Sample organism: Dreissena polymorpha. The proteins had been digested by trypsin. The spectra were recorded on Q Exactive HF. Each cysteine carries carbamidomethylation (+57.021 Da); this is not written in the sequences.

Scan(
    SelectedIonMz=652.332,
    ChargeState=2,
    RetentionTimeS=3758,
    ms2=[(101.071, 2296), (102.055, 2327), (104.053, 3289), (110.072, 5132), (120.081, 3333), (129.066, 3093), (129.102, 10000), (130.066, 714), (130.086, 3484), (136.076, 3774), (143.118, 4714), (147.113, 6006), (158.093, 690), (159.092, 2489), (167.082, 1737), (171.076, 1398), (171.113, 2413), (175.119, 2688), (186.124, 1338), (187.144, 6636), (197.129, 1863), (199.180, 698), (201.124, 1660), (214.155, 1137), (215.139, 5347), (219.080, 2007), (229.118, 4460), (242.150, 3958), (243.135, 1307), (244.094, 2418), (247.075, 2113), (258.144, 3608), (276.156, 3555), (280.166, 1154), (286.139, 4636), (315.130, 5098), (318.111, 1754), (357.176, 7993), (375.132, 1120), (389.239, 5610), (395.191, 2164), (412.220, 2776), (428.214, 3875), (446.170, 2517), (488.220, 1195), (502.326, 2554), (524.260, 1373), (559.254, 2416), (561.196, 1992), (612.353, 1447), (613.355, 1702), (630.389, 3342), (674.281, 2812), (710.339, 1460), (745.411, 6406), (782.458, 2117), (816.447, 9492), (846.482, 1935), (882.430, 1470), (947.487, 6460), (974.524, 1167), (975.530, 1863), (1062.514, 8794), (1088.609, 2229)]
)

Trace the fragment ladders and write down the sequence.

Precursor (2+) at m/z 652.332: neutral mass 1302.649 Da.

y-ion series, C-terminus onward, starting at 19.018 (water plus a proton):
y1 147.113: +128.095 = K
y2 276.156: +129.043 = E
y3 389.239: +113.083 = L/I
y4 502.326: +113.087 = L/I
y5 630.389: +128.063 = Q
y6 745.411: +115.022 = D
y7 816.447: +71.036 = A
y8 947.487: +131.040 = M
y9 1062.514: +115.027 = D
Beyond the last y ion, up to the whole peptide (MH+): 241.14 = a gap consistent with L/I + Q

Reading the b ions from the N-terminus, with a proton (1.007) as the start:
b? 129.066: +128.059 = a gap consistent with Q, or A + G
b? 242.150: +113.084 = L/I
b? 357.176: +115.026 = D
b? 488.220: +131.044 = M
b? 559.254: +71.034 = A
b? 674.281: +115.027 = D

Combined: {128.059}LDMADQLLEK. These steps give only the mass of each gap. Mass does not tell L from I, so L stands for either.

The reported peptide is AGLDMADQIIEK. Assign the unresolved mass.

The gap of 128.059 is AG, calculated 128.059.
Total: 1302.649 Da calculated, 1302.649 Da from the precursor.

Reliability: very strong, 99%
What each peak is: y1-H2O 129.102 | y7 816.447 | y9 1062.514 | b4 357.176 | y8 947.487 | y6 745.411 | y1 147.113 | y3 389.239 | int. IE-CO 215.139 | int. ADQ 315.130 | int. GL-CO 143.118 | int. GLD 286.139 | int. LD 229.118 | b3 242.150 | int. ADQI 428.214 | y2-H2O 258.144 | y2 276.156 | y1-NH3 130.086 | y5 630.389 | imm M 104.053 | b2 129.066 | b7 674.281 | y4 502.326 | int. MADQ 446.170 | int. DQ 244.094 | b6 559.254 | int. GL 171.113 | imm E 102.055 | a2 101.071 | int. DM 247.075 | int. DM-CO 219.080 | int. DMA 318.111 | y5-NH3 613.355 | int. LD-CO 201.124 | int. IE 243.135 | b5 488.220 | a3 214.155